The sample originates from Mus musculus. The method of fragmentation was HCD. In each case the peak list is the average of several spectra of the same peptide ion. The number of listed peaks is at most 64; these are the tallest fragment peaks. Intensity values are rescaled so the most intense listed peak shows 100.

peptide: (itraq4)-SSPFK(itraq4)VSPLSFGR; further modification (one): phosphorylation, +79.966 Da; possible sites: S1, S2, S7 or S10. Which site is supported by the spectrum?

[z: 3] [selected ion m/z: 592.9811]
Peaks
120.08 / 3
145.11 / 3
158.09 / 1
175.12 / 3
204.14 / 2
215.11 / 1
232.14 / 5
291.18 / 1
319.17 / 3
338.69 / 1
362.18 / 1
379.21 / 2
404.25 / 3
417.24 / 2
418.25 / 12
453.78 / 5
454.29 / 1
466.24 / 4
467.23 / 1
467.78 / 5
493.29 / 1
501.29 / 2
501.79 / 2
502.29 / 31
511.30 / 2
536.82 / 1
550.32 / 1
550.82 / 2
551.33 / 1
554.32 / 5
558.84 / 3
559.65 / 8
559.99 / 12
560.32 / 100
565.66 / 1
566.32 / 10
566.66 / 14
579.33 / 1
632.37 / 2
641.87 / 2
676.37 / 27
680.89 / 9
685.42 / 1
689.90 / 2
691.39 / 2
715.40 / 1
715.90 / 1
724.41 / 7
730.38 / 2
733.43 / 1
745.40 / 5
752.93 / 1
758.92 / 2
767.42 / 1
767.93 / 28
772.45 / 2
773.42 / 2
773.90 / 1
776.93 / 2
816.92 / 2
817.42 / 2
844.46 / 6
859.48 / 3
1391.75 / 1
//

Placement on S7 fits y6^2+ at 338.69, y4 at 466.24 and y6 at 676.37; placement on S10 does not. The site that agrees with b2 at 319.17, b5^2+ at 418.25 and b6^2+ at 467.78 is S7 and not S2. Ion evidence (b2 at 319.17, b5^2+ at 418.25 and b6^2+ at 467.78) fits S7, not S1. (itraq4)-SSPFK(itraq4)VS(ph)PLSFGR, modified at S7.

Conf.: almost certain
Fragment ions:
| m/z | ion |
|---|---|
| 120.08 | imm(F) |
| 145.11 | cleaved tag |
| 158.09 | y1-NH3 |
| 175.12 | y1 |
| 204.14 | a1 |
| 215.11 | y2-NH3 |
| 232.14 | b1 |
| 291.18 | a2 |
| 319.17 | b2 |
| 338.69 | y6^2+ |
| 362.18 | y3-NH3 |
| 379.21 | y3 |
| 418.25 | b5^2+ |
| 466.24 | y4 |
| 467.78 | b6^2+ |
| 502.29 | b7-H3PO4^2+ |
| 550.82 | b8-H3PO4^2+ |
| 551.33 | b8-H3PO4^2+ isotope |
| 558.84 | y9-H3PO4^2+ |
| 560.32 | p-H3PO4^3+ |
| 579.33 | y5 |
| 632.37 | y10-H3PO4^2+ |
| 676.37 | y6 |
| 680.89 | y11-H3PO4^2+ |
| 724.41 | b11-H3PO4^2+ |
| 745.40 | y7-H3PO4 |
| 752.93 | b12-H3PO4^2+ |
| 773.42 | b11^2+ |
| 844.46 | y8-H3PO4 |